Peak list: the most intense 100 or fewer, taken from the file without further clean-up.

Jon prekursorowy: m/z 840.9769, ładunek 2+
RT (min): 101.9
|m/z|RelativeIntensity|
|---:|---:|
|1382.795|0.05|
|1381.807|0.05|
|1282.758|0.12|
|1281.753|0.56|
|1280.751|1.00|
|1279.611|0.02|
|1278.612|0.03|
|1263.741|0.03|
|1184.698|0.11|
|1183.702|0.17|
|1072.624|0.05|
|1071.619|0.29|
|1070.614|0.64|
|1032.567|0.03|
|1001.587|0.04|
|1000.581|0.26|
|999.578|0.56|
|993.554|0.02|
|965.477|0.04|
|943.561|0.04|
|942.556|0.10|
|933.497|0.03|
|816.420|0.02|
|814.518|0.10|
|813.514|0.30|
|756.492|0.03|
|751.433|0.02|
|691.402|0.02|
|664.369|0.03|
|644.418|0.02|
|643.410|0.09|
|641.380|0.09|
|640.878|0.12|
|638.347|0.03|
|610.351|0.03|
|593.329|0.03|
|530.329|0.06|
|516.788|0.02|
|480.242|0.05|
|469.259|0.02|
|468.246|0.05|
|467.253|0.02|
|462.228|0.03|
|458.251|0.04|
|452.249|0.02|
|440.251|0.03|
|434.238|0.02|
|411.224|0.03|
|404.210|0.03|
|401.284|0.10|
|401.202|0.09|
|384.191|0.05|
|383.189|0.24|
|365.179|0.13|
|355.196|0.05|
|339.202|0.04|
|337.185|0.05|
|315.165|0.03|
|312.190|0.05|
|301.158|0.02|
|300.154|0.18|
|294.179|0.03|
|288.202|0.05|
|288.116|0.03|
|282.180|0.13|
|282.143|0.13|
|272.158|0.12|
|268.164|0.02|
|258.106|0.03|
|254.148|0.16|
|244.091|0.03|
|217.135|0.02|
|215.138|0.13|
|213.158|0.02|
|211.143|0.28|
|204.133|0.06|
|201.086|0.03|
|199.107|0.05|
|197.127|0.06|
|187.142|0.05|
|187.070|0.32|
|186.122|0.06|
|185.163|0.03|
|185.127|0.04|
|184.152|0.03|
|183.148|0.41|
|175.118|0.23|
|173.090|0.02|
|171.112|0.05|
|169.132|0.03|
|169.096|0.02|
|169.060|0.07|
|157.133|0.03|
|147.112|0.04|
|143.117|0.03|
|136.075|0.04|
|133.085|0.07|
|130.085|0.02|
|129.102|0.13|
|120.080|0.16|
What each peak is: 143.117: GL-CO internal | 157.133: LA-CO internal | 169.060: b2-H2O | 171.112: GL internal | 175.118: y1 | 183.148: PL-CO internal | 184.152: PL-CO internal iso1 | 185.127: LA internal | 187.070: b2 | 187.142: LT-CO internal | 197.127: LT-H2O internal | 199.107: TP internal | 211.143: PL internal | 215.138: LT internal | 244.091: GEG internal | 258.106: AGE internal | 272.158: a3 | 282.143: b3-H2O | 282.180: PLA internal | 288.202: y2 | 294.179: LTP-H2O internal | 300.154: b3 | 301.158: b3 iso1 | 312.190: LTP internal | 339.202: PLAG internal | 383.189: b4-H2O | 384.191: b4-H2O iso1 | 401.202: b4 | 401.284: y3 | 468.246: PLAGE internal | 480.242: b5-H2O | 530.329: y4 | 593.329: b6-H2O | 640.878: y12(2+) | 641.380: y12(2+) iso1 | 643.410: y5 | 644.418: y5 iso1 | 664.369: b7-H2O | 691.402: y13(2+) | 756.492: y6 | 813.514: y7 | 814.518: y7 iso1 | 942.556: y8 | 943.561: y8 iso1 | 999.578: y9 | 1000.581: y9 iso1 | 1001.587: y9 iso2 | 1070.614: y10 | 1071.619: y10 iso1 | 1072.624: y10 iso2 | 1183.702: y11 | 1184.698: y11 iso1 | 1280.751: y12 | 1281.753: y12 iso1 | 1282.758: y12 iso2 | 1381.807: y13
Peptide: EGLTPLAGEGLLELIR [0.99]
Theoretical neutral mass: 1679.9458 Da
Precursor mass error: -3.9 ppm
Backbone bonds with an ion: 14 of 15
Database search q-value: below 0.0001
Protein's organism: Nitrospira moscoviensis
Measured neutral mass: 1679.939 Da
Order taken from the database: E1-G2

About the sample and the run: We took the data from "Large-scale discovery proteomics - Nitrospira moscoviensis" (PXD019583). organism=Nitrospira moscoviensis. Sample conditions: run type: fraction series; strain: M-1; genome: NZ_CP011801.1; material: cells; medium: NOB mineral salts medium with nitrite; setting: membrane bioreactor, steady state; extract: soluble protein fraction, high pH reversed-phase fractionated; fraction: high pH fraction 6. Proteolysis: trypsin. The data come from Q Exactive.